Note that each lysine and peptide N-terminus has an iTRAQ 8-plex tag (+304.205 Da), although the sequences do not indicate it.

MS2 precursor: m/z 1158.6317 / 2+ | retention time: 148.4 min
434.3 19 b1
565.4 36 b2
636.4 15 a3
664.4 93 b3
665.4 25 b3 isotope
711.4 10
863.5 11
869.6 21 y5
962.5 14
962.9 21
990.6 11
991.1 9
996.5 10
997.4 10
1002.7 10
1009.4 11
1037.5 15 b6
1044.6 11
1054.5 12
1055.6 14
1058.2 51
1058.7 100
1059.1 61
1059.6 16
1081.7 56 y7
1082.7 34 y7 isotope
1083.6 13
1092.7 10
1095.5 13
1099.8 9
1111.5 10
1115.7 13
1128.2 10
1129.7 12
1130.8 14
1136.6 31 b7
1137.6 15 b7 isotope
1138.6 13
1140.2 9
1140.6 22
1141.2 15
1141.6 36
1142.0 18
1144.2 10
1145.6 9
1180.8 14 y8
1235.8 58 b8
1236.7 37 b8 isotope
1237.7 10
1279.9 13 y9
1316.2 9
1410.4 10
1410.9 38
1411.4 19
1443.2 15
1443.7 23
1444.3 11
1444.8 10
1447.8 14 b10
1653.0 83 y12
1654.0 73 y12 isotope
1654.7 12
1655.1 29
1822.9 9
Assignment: EMVPEFVVPDLTGFK - high
Formula: C94[13C]14H170N22[15N]2O29S
Monoisotopic mass: 2315.2697 Da
Mass error: -9.0 ppm
Intensity explained: 44%
Observed mass: 2315.249 Da
Order not fixed by the main ion series: P4-F6, P9-D10, L11-K15

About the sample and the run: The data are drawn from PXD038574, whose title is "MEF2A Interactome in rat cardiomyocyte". Species: Rattus norvegicus. Sample details: strain: Sprague Dawley; material: primary neonatal cardiomyocytes; treatment: anti-Flag immunoprecipitation; medium: DMEM/F12 with 10% fetal bovine serum; mixed conditions: 3 Flag-MEF2A transfected and 3 non-transfected control IPs. The protease used was trypsin. Fragmentation by CID; spectra measured on Orbitrap Fusion. Low-resolution MS/MS; allow 0.5 m/z on fragment masses.